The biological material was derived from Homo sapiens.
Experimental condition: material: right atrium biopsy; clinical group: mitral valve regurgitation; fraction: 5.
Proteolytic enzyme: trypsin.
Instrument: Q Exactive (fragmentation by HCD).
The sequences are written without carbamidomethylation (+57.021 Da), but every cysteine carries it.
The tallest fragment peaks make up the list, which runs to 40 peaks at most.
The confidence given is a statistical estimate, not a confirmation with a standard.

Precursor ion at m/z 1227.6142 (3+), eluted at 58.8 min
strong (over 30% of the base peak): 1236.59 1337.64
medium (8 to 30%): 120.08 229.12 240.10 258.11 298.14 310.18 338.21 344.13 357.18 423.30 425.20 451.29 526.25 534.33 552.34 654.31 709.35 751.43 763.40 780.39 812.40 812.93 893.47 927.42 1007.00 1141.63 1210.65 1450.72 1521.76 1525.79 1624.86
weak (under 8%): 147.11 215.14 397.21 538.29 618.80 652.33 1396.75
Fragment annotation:
147.11: y1
310.18: y2
425.20: y3
538.29: y4
652.33: y5
709.35: y6
780.39: y7
893.47: y8
1236.59: y11
618.80: y11(2+)
1337.64: y12
1450.72: y13
1521.76: y14
338.21: b3
451.29: b4
552.34: b5
751.43: b7
1141.63: b10
1396.75: b13
1525.79: b14
763.40: b14(2+)
1624.86: b15
812.93: b15(2+)
1007.00: b18(2+)
534.33: b5-18
1210.65: b11-18
423.30: a4
215.14: int LT
229.12: int EV
240.10: int EQ-18
258.11: int EQ
298.14: int PAE
344.13: int PMD
357.18: int VEQ
397.21: int PAEV
526.25: int PAEVE
654.31: int PAEVEQ
120.08: F immonium
Shortlist:
1. [-17.0265]-QLLLTQADKFSPAEVEQMFALTPMDLAGNIDYK 99%
PTMs: cyclisation to pyroglutamate on the N-terminus
Precursor mass error: +1.5 ppm
Bond coverage: 21 of 32
Protein: Myosin regulatory light chain 2, atrial isoform (MYL7, Q01449)
Precursor neutral mass: 3679.821 Da